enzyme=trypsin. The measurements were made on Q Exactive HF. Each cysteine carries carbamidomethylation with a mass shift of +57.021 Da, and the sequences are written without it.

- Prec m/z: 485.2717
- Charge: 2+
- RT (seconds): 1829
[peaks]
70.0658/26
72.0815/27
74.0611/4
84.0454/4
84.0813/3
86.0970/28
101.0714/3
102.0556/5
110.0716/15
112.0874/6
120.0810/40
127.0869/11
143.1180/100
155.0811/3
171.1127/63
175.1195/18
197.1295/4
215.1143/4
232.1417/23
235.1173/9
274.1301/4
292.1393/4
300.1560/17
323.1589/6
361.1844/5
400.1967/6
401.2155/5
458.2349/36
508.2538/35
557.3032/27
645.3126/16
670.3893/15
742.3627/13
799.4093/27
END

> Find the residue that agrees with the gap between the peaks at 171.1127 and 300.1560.
That is a gap of 129.0433, so it matches glutamate (E) (residue mass 129.0426).

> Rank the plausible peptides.
AVELVGPER
Match probability: 0.99

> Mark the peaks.
70.0658: Imm-P
72.0815: Imm-V
84.0454: Imm-E-H2O
86.0970: Imm-L/I
102.0556: Imm-E
112.0874: Imm-R-NH3
127.0869: internal-GP-CO
143.1180: a2
155.0811: internal-GP
171.1127: b2
175.1195: y1
300.1560: b3
401.2155: y3
458.2349: y4
557.3032: y5
670.3893: y6

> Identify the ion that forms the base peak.
m/z 143.1180 is labelled a2, which refers to the first 2 residues (AV), charge 1+, minus CO.

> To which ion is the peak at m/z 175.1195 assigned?
The signal at m/z 175.1195 is annotated y1: the last residue (R), charge 1+.